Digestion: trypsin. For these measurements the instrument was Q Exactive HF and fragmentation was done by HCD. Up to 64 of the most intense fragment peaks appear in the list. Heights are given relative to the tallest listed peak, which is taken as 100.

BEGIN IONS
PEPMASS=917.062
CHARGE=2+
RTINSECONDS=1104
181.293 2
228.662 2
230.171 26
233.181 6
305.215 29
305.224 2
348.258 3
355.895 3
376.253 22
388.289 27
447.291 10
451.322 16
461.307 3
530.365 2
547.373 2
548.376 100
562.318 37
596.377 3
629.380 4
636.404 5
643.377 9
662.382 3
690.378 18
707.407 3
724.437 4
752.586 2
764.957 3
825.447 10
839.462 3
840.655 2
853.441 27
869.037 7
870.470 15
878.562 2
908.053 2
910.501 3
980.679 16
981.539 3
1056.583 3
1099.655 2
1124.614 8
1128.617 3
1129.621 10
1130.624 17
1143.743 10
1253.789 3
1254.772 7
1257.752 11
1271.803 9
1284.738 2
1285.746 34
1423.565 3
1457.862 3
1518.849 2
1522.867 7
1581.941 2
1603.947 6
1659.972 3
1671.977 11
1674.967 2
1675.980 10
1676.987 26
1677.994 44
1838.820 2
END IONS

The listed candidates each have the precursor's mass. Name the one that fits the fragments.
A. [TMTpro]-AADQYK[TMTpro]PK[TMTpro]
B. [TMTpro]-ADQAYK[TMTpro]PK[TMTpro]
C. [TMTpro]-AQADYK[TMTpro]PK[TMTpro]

Answer: A
b and y ions that find a matching peak: 14 for A, 10 for B and 10 for C.

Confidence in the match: 0.99
Peak identities: 305.215 (whole tag) | 348.258 (a1) | 376.253 (b1) | 447.291 (b2) | 451.322 (y1) | 530.365 (y2-18) | 548.376 (y2) | 562.318 (b3) | 596.377 (internal YK[TMTpro]) | 636.404 (y5(2+)) | 643.377 (b6(2+)) | 662.382 (a4) | 690.378 (b4) | 724.437 (internal QYK[TMTpro]) | 825.447 (a5) | 839.462 (internal DQYK[TMTpro]) | 853.441 (b5) | 908.053 (precursor-18(2+)) | 980.679 (y3) | 1143.743 (y4) | 1254.772 (y5-17) | 1257.752 (a6) | 1271.803 (y5) | 1285.746 (b6) | 1457.862 (y7)